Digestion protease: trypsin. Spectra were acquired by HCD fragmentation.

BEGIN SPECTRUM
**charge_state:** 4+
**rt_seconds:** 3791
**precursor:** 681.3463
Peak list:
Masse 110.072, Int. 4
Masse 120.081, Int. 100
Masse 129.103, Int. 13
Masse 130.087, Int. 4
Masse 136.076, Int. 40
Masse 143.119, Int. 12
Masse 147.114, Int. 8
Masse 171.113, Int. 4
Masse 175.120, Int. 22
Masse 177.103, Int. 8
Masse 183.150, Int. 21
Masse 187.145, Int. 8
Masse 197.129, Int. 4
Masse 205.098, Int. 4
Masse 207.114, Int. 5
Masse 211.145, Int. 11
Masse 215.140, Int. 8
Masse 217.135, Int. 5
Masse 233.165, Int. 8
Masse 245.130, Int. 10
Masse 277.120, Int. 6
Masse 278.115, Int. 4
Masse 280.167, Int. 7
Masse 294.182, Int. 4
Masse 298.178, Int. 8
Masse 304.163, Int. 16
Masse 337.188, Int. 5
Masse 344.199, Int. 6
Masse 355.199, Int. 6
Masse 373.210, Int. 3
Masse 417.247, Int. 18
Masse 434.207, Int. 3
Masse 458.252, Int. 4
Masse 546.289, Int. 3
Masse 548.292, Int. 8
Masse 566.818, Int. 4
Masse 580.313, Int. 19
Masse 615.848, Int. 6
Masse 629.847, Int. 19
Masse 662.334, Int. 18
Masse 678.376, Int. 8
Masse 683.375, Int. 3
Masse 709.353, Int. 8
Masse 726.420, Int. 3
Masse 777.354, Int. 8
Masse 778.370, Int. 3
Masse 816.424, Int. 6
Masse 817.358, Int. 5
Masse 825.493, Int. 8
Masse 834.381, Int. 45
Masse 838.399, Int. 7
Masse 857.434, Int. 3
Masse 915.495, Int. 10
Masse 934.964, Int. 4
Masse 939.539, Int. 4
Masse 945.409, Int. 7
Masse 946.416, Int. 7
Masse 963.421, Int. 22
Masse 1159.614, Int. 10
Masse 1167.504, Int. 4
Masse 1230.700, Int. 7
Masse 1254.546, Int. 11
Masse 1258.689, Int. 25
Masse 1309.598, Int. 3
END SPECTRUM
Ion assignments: 175.120 is y1 | 304.163 is y2 | 417.247 is y3 | 548.292 is y4 | 662.334 is y5 | 777.354 is y6 | 834.381 is y7 | 963.421 is y8 | 1167.504 is y10 | 1254.546 is y11 | 434.207 is b4 | 816.424 is b7 | 915.495 is b8 | 458.252 is b8++ | 1159.614 is b10 | 580.313 is b10++ | 1258.689 is b11 | 629.847 is b11++ | 678.376 is b12++ | 817.358 is y7-NH3 | 945.409 is y8-H2O | 129.103 is a2 | 1230.700 is a11 | 177.103 is GF-CO internal | 183.150 is PI-CO internal | 197.129 is VP internal | 205.098 is GF internal | 211.145 is PI internal | 217.135 is PF-CO internal | 245.130 is PF internal | 277.120 is FE internal | 278.115 is YN internal | 280.167 is PIS-H2O internal | 298.178 is PIS internal | 344.199 is VPF internal | 355.199 is PISG internal | 726.420 is PDK[Trimethyl]VPF internal | 120.081 is Imm-F | 136.076 is Imm-Y | 946.416 is y8-H2O M+1
Top candidate: VGYNPDK[Trimethyl]VPFVPISGFEGDNMIER
Confidence in the match: fairly high, 85%
Close rivals: anything else (very low, 15%)
Theoretical neutral mass: 2721.3472 Da
Bonds covered: 16 of 23
Neutral mass: 2721.356 Da
Order not fixed by the main ion series: V1-N4, P5-K7, P9-F10, G15-F16